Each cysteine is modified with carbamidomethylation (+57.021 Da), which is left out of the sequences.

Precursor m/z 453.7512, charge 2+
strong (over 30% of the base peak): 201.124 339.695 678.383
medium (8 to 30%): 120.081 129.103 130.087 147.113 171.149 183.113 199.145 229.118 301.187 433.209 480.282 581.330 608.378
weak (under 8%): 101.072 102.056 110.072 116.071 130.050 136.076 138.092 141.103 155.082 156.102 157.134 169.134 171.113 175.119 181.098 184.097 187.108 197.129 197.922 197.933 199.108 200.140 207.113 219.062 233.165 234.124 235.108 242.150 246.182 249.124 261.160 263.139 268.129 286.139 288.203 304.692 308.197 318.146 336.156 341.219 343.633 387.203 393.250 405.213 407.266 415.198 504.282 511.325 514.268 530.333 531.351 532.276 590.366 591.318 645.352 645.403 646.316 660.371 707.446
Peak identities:
147.11	y1+
246.18	y2+
393.25	y3+
480.28	y4+
581.33	y5+
678.38	y6+
339.70	y6++
229.12	b2+
129.10	y1-H2O+
130.09	y1-NH3+
660.37	y6-H2O+
201.12	a2+
171.11	internal PT-CO
181.10	internal PT-H2O
199.11	internal PT
207.11	internal SF-CO
235.11	internal SF
268.13	internal PTS-H2O
286.14	internal PTS
318.15	internal TSF-H2O
336.16	internal TSF
433.21	internal PTSF
532.28	internal PTSFV
120.08	imm F
Leading candidate: DLPTSFVK
Match probability: 70%
Other possibilities: EVPTSFVK (20%)
Neutral mass: 905.488 Da

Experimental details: The biological source of the sample is Homo sapiens. Experimental condition: material: saliva; clinical group: healthy; fraction: 2. Spectra were acquired by HCD fragmentation.